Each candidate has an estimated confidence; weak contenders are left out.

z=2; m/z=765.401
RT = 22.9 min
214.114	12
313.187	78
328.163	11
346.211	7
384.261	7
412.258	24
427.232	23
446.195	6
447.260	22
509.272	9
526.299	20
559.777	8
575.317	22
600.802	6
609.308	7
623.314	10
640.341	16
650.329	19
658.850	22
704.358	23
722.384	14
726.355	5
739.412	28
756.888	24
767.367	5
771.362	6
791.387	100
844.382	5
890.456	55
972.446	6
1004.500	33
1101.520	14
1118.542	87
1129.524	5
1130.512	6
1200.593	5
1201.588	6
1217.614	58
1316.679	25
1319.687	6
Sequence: NVVVNNVSEQTAQK
Confidence: high
Mods: none
Molecular formula: C63H108N20O24
Share of listed intensity explained: 93%
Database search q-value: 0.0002
Measured neutral mass: 1528.787 Da
Fragment annotation: 313.187 b(3), 328.163 internal-VNN, 346.211 y(3), 384.261 a(4), 412.258 b(4), 427.232 internal-VVNN, 447.260 y(4), 509.272 b(5)-NH3, 526.299 b(5), 559.777 y(10)++, 575.317 y(5), 600.802 y(11)-NH3++, 609.308 y(11)++, 623.314 b(6)-NH3, 640.341 b(6), 650.329 y(12)-NH3++, 658.850 y(12)++, 704.358 y(6), 722.384 b(7)-NH3, 739.412 b(7), 756.888 precursor-NH3++, 791.387 y(7), 890.456 y(8), 1004.500 y(9), 1101.520 y(10)-NH3, 1118.542 y(10), 1200.593 y(11)-NH3, 1201.588 y(11)-NH3 M+1, 1217.614 y(11), 1316.679 y(12)

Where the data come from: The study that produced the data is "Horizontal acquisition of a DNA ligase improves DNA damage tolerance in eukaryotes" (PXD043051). Sample origin: Adineta vaga. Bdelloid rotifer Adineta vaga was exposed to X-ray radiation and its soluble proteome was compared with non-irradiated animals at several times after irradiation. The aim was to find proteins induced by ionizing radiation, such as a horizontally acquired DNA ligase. Experimental condition: material: whole animal soluble protein extract. Protein cleavage by trypsin. The mass spectrometer used for acquisition was timsTOF Pro.